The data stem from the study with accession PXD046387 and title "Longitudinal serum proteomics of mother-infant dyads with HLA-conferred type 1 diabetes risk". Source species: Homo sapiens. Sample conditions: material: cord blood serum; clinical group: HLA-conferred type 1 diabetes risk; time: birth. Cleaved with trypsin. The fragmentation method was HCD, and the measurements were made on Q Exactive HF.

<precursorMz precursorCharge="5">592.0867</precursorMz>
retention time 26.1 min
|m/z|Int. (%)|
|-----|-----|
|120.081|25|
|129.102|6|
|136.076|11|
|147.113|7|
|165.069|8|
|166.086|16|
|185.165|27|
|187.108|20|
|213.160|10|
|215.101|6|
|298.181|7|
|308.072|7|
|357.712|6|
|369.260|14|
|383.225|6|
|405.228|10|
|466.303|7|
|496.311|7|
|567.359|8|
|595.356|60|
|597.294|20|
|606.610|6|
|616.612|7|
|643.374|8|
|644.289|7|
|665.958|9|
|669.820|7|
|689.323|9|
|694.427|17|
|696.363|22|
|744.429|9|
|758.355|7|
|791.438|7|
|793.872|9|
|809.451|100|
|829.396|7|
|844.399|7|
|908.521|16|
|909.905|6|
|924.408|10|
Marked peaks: 120.081 = immonium F, 129.102 = y1-18, 147.113 = y1, 185.165 = a2, 187.108 = int. VD-28, 213.160 = b2, 215.101 = int. VD, 298.181 = b5^2, 308.072 = int. M(+15.99)C(+57.02), 369.260 = b3, 405.228 = b7^2, 567.359 = a5, 595.356 = b5, 694.427 = b6, 791.438 = b7-18, 809.451 = b7, 908.521 = b8
Peptide: LVRPEVDVM(+15.99)C(+57.02)TAFHDNEETFLK(+162.05)K
Estimated probability: 25%
Not ruled out: none
Observed mass: 2955.397 Da